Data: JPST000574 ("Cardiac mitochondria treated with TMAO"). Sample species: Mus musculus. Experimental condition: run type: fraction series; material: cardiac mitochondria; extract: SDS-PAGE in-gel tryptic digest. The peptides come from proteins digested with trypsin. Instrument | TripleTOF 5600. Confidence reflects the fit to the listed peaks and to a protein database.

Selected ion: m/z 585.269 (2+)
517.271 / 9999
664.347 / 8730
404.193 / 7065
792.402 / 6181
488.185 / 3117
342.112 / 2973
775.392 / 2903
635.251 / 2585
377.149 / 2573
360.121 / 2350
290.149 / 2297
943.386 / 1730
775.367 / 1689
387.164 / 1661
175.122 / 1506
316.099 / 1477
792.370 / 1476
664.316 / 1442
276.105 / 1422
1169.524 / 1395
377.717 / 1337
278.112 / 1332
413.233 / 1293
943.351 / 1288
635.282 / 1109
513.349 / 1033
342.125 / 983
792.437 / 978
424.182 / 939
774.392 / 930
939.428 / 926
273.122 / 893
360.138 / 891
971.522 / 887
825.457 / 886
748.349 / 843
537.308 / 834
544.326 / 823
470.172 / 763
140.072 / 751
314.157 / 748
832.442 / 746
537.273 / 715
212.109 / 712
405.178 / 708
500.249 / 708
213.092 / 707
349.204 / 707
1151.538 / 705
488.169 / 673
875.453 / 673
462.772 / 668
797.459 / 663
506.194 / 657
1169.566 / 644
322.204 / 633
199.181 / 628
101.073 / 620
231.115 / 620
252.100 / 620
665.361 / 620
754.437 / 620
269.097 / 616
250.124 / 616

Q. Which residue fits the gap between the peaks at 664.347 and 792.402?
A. Spacing 128.055 -> glutamine (Q), residue mass 128.059.

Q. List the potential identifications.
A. ETM(ox)QFLNDR
Match probability: 0.99

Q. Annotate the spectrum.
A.
101.073	Q immonium
175.122	y1
213.092	b2-H2O
273.122	y2-NH3
276.105	internal M(ox)Q
290.149	y2
360.121	b3-H2O
377.149	internal TM(ox)Q
387.164	y3-NH3
404.193	y3
488.185	b4-H2O
500.249	y4-NH3
506.194	b4
517.271	y4
635.251	b5-H2O
664.347	y5
748.349	b6-H2O
774.392	y6-H2O
775.367	y6-NH3
792.402	y6
939.428	y7

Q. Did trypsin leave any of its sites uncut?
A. No.

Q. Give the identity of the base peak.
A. Peak m/z 517.271 -> y4: the last 4 residues (LNDR), charge 1+.